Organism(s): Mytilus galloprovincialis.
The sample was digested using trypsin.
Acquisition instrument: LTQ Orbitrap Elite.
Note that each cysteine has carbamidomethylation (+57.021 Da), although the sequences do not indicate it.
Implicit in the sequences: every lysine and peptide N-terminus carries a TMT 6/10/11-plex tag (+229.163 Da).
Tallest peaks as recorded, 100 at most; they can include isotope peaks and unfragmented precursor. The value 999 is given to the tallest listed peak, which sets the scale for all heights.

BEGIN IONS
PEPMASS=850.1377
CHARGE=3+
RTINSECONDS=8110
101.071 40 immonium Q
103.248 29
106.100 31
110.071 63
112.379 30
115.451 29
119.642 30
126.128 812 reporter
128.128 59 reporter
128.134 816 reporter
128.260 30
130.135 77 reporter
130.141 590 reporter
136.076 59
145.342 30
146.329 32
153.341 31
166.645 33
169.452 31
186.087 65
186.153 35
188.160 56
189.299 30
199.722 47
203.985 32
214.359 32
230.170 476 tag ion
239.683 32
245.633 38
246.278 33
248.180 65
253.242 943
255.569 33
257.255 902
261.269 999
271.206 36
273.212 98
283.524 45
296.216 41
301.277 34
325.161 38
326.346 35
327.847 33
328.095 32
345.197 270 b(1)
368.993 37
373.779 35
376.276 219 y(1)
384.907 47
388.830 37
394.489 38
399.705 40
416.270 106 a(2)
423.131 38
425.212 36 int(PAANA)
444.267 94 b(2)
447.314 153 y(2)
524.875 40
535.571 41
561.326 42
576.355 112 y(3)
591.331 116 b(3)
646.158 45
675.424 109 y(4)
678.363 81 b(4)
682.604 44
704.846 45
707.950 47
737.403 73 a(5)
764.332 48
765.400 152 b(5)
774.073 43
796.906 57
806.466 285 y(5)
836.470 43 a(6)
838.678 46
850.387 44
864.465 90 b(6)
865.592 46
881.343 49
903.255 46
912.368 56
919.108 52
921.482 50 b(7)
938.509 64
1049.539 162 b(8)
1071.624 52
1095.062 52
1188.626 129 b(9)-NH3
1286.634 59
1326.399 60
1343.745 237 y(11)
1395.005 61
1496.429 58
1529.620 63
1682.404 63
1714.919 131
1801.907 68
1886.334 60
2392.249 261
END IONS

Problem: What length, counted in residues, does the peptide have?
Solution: The peptide is 20 residues long.

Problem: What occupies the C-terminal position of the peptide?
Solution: K, lysine.

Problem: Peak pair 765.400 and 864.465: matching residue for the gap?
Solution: It works out to 99.065, which fits valine (V) (residue mass 99.068).

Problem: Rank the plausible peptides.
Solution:
#1 DVFSSVGQRPAANAIMVEAK 99%

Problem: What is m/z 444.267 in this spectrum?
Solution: mz=444.267; ion=b(2); description=the first 2 residues (DV), charge 1+

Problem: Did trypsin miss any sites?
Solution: None.

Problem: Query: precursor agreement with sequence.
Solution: Using the theoretical m/z of 850.1368, one obtains an error of +1.1 ppm.

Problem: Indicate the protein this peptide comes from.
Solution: Vacuolar protein sorting-associated protein 13A/C (MGAL_10B070249, A0A8B6GML2), residues 510 to 529.